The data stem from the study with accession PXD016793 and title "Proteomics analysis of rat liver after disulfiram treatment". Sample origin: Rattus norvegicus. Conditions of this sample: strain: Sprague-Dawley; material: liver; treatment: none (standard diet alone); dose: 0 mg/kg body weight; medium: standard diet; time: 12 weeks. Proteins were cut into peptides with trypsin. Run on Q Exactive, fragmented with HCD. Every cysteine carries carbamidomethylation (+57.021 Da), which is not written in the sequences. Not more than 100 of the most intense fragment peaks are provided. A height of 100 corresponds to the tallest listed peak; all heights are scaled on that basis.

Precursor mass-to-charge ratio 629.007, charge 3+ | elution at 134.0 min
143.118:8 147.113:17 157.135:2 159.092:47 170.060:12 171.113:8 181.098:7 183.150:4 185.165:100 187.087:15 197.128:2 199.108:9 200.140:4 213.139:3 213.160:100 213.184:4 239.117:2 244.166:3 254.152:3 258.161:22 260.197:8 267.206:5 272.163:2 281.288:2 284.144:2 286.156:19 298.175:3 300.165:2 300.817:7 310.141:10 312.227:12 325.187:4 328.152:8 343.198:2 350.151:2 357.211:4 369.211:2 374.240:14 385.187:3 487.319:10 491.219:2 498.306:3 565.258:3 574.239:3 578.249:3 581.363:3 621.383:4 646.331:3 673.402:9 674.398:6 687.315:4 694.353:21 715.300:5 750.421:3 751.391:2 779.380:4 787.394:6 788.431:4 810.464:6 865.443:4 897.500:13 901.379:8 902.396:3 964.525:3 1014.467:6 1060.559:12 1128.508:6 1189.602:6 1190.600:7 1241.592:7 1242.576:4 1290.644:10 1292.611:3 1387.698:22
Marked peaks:
y1	147.113
Imm-W	159.092
PT-CO internal	171.113
PT-H2O internal	181.098
a2	185.165
PT internal	199.108
b2	213.160
y4++	244.166
VW-CO internal	258.161
y2	260.197
VW internal	286.156
PTE-H2O internal	310.141
b3	312.227
PTE internal	328.152
y3-NH3	357.211
y3	374.240
WPT internal	385.187
y4	487.319
b4	498.306
YSHW internal	574.239
PTEYS internal	578.249
y5	673.402
y11++	694.353
PTEYSH internal	715.300
y12++	787.394
y6	810.464
y7	897.500
y8	1060.559
y9	1189.602
y9 13C	1190.600
y10	1290.644
y11	1387.698
Best match: VLVWPTEYSHWINIK - 0.99
PTMs: none
Monoisotopic mass: 1883.9934 Da
Cleavages seen: 13 of 14
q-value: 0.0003
Taxon: Rattus norvegicus
Observed mass: 1883.999 Da